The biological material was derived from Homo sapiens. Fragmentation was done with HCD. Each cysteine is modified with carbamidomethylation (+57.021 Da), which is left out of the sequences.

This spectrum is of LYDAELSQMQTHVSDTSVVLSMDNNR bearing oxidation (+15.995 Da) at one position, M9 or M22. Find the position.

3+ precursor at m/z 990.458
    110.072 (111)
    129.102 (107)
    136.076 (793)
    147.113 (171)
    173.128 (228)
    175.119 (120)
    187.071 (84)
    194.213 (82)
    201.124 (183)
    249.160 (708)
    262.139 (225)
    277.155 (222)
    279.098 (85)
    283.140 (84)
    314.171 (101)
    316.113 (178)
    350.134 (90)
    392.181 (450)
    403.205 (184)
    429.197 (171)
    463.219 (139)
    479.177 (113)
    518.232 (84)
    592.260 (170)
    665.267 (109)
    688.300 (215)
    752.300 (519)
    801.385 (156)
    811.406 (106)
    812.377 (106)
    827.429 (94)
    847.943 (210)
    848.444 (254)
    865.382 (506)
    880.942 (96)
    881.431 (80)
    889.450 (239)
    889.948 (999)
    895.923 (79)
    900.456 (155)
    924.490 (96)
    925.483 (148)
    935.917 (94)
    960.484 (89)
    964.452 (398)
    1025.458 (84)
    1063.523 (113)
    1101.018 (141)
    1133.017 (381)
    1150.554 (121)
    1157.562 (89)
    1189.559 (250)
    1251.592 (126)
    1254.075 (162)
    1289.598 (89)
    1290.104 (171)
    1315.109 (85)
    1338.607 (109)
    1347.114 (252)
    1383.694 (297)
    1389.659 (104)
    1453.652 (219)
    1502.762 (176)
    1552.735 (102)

Result: site M22, LYDAELSQMQTHVSDTSVVLSM[+15.9949]DNNR. y6 at 752.300, y7 at 865.382 and y8 at 964.452 can be explained by M22 but not by M9.

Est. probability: 0.99
What each peak is: imm(H) at 110.07; imm(Y) at 136.08; internal LS-CO at 173.13; y1 at 175.12; internal DA at 187.07; internal LS at 201.12; a2 at 249.16; b2 at 277.16; internal YD at 279.10; internal AEL at 314.17; internal DAE at 316.11; internal YDA at 350.13; b3 at 392.18; y3 at 403.21; internal DAEL at 429.20; b4 at 463.22; internal YDAE at 479.18; y4 at 518.23; b5 at 592.26; y5 at 665.27; y6-CH4SO at 688.30; y6 at 752.30; y7-CH4SO at 801.39; y7 at 865.38; y16^2 at 895.92; y8-CH4SO at 900.46; y8 at 964.45; y9 at 1063.52; b20-NH3^2 at 1101.02; y20^2 at 1133.02; y10 at 1150.55; y21-CH4SO^2 at 1157.56; y21^2 at 1189.56; y11 at 1251.59; y22^2 at 1254.08; y23^2 at 1289.60; y23^2 isotope at 1290.10; y24-CH4SO^2 at 1315.11; y24-NH3^2 at 1338.61; y24^2 at 1347.11; y13-CH4SO at 1389.66; y13 at 1453.65; y14 at 1552.74